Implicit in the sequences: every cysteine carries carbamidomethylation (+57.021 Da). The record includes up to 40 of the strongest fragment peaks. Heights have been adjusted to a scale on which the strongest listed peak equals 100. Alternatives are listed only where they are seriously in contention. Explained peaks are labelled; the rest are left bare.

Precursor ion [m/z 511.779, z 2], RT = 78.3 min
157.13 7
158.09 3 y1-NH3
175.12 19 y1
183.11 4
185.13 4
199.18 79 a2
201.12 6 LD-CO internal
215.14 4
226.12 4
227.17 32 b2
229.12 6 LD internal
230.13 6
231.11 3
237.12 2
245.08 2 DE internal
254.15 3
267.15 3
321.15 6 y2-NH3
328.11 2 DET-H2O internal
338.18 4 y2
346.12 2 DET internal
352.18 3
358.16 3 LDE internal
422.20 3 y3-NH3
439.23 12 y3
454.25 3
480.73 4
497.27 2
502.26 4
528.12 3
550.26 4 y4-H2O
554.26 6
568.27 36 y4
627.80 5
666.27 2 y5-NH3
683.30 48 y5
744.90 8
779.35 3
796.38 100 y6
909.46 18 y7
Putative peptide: LLLDETYR - 0.99
Explained intensity: 83% | Backbone bonds with an ion: 7 of 7 | From protein: aspartate transaminase (SPO2144, Q5LRI4) | Taxon: Ruegeria pomeroyi | Order not shown by the fragments: none

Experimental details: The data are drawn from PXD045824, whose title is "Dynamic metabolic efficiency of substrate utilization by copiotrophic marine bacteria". Species in the dataset: Alteromonas macleodii and Ruegeria pomeroyi DSS-3. Sample conditions: strain: DSS-3; material: cells; medium: acetate. The protease used was trypsin. Instrument: Orbitrap Fusion.